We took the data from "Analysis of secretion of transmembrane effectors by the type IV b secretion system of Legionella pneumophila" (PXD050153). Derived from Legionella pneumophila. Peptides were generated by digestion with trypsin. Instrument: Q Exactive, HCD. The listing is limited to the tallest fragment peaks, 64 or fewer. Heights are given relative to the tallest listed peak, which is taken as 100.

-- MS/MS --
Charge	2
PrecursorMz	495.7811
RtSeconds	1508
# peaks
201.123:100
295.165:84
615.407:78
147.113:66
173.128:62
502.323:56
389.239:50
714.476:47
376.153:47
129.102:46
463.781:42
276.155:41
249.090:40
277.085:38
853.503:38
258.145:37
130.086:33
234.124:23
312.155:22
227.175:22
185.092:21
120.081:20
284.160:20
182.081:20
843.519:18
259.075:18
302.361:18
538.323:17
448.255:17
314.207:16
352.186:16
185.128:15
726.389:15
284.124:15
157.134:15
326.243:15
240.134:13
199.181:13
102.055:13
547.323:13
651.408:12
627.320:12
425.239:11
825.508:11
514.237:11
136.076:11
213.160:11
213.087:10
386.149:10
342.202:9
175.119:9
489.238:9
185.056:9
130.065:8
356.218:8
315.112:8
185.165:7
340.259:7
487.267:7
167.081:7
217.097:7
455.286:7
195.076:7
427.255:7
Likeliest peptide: M(ox)EVILLEK
Assignment confidence: 0.99
PTMs: oxidation on M1
Calculated monoisotopic mass: 989.5467 Da
Share of listed intensity explained: 54%
Protein match: Large ribosomal subunit protein bL9 (rplI, Q5ZV51)
Residues: 1-8
Organism: Legionella pneumophila
Observed mass: 989.548 Da
Order not fixed by the main ion series: none
Peak labels: 615.407 is y(5)+ | 147.113 is y(1)+ | 502.323 is y(4)+ | 389.239 is y(3)+ | 714.476 is y(6)+ | 376.153 is b(3)+ | 129.102 is y(1)-H2O+ | 463.781 is precursor-CH4SO++ | 276.155 is y(2)+ | 249.090 is a(2)+ | 277.085 is b(2)+ | 258.145 is y(2)-H2O+ | 130.086 is y(1)-NH3+ | 312.155 is b(3)-CH4SO+ | 843.519 is y(7)+ | 259.075 is b(2)-H2O+ | 538.323 is b(5)-CH4SO+ | 326.243 is int(VIL) | 102.055 is immonium E | 651.408 is b(6)-CH4SO+ | 425.239 is b(4)-CH4SO+ | 825.508 is y(7)-H2O+ | 213.087 is b(2)-CH4SO+ | 342.202 is int(EVI) | 489.238 is b(4)+ | 356.218 is int(LLE) | 340.259 is int(ILL) | 487.267 is precursor-NH3++ | 455.286 is int(EVIL)